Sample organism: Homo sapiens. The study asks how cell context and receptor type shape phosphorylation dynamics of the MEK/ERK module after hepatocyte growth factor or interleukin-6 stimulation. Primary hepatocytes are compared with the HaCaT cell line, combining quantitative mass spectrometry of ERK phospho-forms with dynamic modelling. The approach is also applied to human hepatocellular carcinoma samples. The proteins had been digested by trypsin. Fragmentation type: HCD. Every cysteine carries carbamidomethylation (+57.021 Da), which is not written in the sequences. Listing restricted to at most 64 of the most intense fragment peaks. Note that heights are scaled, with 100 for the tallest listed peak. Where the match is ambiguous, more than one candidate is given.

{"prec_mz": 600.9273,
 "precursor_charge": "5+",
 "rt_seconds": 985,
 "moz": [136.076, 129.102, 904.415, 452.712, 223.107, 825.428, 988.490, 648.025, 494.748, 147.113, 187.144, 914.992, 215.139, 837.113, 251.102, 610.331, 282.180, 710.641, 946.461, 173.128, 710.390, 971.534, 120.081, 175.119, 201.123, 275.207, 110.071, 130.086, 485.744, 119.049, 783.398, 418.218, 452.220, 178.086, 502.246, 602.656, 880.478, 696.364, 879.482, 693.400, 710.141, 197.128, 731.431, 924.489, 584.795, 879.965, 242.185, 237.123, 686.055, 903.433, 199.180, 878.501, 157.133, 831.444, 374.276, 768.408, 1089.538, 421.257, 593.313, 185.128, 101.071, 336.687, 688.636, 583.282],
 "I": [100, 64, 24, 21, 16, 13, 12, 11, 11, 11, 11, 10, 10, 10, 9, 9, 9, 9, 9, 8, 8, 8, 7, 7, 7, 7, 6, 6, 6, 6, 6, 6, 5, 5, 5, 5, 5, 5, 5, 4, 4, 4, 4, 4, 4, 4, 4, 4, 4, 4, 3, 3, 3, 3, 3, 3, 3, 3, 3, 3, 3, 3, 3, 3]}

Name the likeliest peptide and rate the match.
1. YSLKPNDQILAEDKHKELFDELVKK 0.99

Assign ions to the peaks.
147.113 (y1+) | 275.207 (y2+) | 374.276 (y3+) | 731.431 (y6+) | 878.501 (y7+) | 879.482 (y14++) | 914.992 (y15++) | 610.331 (y15+++) | 971.534 (y16++) | 648.025 (y16+++) | 837.113 (y21+++) | 251.102 (b2+) | 946.461 (b8+) | 129.102 (y1-H2O+) | 130.086 (y1-NH3+) | 223.107 (a2+) | 157.133 (internal LA-CO) | 173.128 (internal SL-CO) | 185.128 (internal LA) | 201.123 (internal SL) | 242.185 (internal LK) | 101.071 (immonium Q) | 110.071 (immonium H) | 120.081 (immonium F) | 136.076 (immonium Y)

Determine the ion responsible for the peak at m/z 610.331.
m/z 610.331 corresponds to y15+++, i.e. the last 15 residues (AEDKHKELFDELVKK), charge 3+.

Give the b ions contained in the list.
b2 and b8.